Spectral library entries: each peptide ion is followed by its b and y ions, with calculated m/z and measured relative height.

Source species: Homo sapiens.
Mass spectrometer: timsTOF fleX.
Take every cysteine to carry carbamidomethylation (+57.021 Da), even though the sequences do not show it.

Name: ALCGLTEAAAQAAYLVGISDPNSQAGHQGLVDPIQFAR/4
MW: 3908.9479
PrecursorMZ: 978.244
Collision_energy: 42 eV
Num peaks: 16
745.35 198 b7
846.45 434 y7
862.45 622 y16^2
887.43 481 b9
919.47 254 y17^2
945.52 217 y8
958.47 236 b10
968.00 556 y18^2
1025.51 905 y19^2
1069.02 999 y20^2
1115.62 565 y10
1125.57 650 y21^2
1154.08 368 y22^2
1203.61 490 y23^2
1260.15 254 y24^2
1380.74 603 y12

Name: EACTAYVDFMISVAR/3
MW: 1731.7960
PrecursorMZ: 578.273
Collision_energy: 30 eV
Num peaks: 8
246.16 114 y2
462.17 272 b4
676.38 749 y6
823.45 125 y7
910.36 885 b8
938.48 999 y8
1037.54 114 y9
1057.43 409 b9

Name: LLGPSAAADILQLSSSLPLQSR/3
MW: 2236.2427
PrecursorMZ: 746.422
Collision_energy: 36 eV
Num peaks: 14
796.42 17 b9
800.46 42 y7
849.97 37 y16^2
887.49 309 y8
909.50 252 b10
974.53 999 y9
977.53 87 y19^2
1006.04 137 y20^2
1022.59 325 b11
1062.59 83 y21^2
1087.61 205 y10
1150.65 130 b12
1215.67 82 y11
1263.73 20 b13